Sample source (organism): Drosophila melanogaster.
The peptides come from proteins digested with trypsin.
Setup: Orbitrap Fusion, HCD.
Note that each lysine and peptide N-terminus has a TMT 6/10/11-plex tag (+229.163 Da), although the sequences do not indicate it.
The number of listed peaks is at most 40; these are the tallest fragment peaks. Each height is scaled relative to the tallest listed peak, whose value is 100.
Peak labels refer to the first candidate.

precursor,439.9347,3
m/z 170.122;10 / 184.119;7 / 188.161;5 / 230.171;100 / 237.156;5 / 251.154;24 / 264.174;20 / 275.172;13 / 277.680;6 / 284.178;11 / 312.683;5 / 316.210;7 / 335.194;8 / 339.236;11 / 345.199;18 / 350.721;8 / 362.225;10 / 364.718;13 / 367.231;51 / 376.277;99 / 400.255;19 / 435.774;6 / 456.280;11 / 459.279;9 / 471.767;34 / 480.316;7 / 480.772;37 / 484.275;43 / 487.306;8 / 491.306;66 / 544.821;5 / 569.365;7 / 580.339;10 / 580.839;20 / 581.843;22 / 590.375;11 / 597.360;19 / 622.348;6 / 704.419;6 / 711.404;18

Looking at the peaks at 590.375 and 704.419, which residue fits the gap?
Gap of 114.044 observed, consistent with residue mass 114.043 for asparagine (N).

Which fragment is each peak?
y1+ +K (376.28); y2+ +D (491.31); y3+ +V (590.38); y4+ +N (704.42); y6++ +RL (487.31); b1+ +D (345.20); b2++ +R (251.15); b4++ +LN (364.72); b6++ +VD (471.77); b2-NH3+ (484.28); b3-NH3+ (597.36); b4-NH3+ (711.40); tag ion (230.17)

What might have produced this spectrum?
{"DRLNVDK": "99%"}

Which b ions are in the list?
b1, b2, b4 and b6.

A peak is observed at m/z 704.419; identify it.
For m/z 704.419, the assignment is y4+: the last 4 residues (NVDK), charge 1+.

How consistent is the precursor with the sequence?
Computed m/z 439.9345, giving +0.4 ppm error.

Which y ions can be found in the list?
y1, y2, y3, y4 and y6.